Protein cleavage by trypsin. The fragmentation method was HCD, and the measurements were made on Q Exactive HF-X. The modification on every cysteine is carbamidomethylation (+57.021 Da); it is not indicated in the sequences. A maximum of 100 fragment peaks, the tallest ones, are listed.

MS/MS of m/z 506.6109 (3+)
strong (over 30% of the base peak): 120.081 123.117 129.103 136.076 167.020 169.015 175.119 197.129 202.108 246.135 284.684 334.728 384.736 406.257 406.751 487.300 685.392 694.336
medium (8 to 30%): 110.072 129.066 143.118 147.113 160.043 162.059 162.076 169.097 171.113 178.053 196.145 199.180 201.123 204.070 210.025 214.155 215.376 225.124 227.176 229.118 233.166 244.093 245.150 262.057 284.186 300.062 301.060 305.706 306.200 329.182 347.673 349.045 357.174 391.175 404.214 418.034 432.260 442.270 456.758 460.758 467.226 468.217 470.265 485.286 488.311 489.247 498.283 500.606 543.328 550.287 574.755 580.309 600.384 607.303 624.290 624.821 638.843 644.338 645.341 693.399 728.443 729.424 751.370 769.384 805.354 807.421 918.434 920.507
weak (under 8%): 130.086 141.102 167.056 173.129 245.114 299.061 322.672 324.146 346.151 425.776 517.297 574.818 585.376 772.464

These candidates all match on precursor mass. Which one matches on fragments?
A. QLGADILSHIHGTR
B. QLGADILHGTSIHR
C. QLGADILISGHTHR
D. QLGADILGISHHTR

C - QLGADILISGHTHR.

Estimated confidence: 0.99
Peak assignments: 694.34 [y(6)], 175.12 [y(1)], 807.42 [y(7)], 110.07 [H immonium], 214.16 [a(2)], 580.31 [b(6)-H2O], 244.09 [internal GAD], 607.30 [y(5)], 693.40 [b(7)-H2O], 467.23 [b(5)-H2O], 225.12 [b(2)-NH3], 347.67 [y(6)++], 460.76 [y(8)++], 357.17 [internal LGAD], 638.84 [y(12)++], 500.61 [precursor-H2O+++], 404.21 [y(7)++], 920.51 [y(8)], 468.22 [b(5)-NH3], 550.29 [y(4)], 517.30 [y(9)++], 574.82 [y(10)++]